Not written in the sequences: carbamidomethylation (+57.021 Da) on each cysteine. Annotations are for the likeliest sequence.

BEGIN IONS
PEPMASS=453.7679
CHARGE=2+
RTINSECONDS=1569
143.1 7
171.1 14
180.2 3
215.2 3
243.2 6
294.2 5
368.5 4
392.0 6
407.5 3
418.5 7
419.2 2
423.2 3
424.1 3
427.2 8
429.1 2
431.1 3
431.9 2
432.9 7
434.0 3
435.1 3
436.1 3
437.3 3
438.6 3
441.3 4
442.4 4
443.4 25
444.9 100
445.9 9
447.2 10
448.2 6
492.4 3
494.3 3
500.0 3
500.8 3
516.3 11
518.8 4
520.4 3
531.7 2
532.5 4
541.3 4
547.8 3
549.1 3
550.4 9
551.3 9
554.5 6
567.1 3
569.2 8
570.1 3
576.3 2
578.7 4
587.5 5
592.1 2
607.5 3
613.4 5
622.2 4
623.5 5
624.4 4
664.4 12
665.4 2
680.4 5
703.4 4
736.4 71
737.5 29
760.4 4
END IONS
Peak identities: 294.2 [y2], 520.4 [y4], 736.4 [y6], 171.1 [b2], 613.4 [b6], 760.4 [b7], 143.1 [a2], 444.9 [prec-18(2+)], 737.5 [y6 M+1]
ID: AVSEIIFK - very likely
Modified residues: none
Chemical formula: C43H71N9O12
Theoretical neutral mass: 905.5222 Da
Mass error: -1.1 ppm
Matched intensity: 47%
Neutral mass: 905.521 Da
Order not shown by the fragments: A1-V2, S3-E4

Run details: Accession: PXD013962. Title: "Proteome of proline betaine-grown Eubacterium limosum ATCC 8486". Organism(s): Eubacterium limosum. The study asks which enzymes let the human gut acetogen Eubacterium limosum demethylate proline betaine to N-methyl proline. Cells grown on defined medium with proline betaine were profiled by proteomics, and the proteomes were compared with lactate-grown cells to find the proline betaine:tetrahydrofolate methyltransferase system. The sample was digested using trypsin. Acquired on Orbitrap Fusion. Low-resolution MS/MS; allow 0.5 m/z on fragment masses.